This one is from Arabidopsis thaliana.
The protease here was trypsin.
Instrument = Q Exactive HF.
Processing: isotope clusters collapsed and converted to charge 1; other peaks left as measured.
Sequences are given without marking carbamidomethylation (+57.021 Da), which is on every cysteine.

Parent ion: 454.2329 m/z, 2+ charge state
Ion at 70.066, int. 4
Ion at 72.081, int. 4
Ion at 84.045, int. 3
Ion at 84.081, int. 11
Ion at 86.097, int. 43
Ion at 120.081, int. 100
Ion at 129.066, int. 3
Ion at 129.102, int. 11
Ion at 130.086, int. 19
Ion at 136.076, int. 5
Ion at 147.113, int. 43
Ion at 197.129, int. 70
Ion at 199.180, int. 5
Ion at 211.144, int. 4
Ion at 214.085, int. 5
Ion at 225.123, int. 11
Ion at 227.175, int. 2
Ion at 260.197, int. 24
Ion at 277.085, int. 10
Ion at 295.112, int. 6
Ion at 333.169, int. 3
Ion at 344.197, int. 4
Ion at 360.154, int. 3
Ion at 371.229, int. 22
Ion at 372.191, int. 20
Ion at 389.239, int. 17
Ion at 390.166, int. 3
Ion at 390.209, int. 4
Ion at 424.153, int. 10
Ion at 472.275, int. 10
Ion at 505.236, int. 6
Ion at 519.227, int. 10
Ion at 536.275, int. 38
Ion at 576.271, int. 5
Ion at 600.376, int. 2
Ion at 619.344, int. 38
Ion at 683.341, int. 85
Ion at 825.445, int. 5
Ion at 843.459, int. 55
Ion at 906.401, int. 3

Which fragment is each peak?
a1 at 84.045, imm. K-17 at 84.081, imm. L/I at 86.097, imm. F at 120.081, y1-18 at 129.102, y1-17 at 130.086, y1 at 147.113, a2 at 197.129, b2 at 225.123, y2 at 260.197, int M[+15.9949]E at 277.085, int FM[+15.9949] at 295.112, y5-18^2 at 333.169, a3 at 344.197, y3-18 at 371.229, b3 at 372.191, y3 at 389.239, int M[+15.9949]EL at 390.166, int FM[+15.9949]E at 424.153, y4-64 at 472.275, b4 at 519.227, y4 at 536.275, y5-64 at 619.344, y5 at 683.341

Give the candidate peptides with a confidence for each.
[-17.0265]-QLFM[+15.9949]ELK
Confidence: 0.99

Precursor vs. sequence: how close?
Theoretical m/z 454.2333; mass error -0.9 ppm.

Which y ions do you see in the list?
y1, y2, y3, y4 and y5.

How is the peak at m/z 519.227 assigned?
The identity of the m/z 519.227 peak is b4: the first 4 residues (QLFM), charge 1+.

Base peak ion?
m/z 120.081 is labelled imm. F, which refers to the immonium ion of phenylalanine.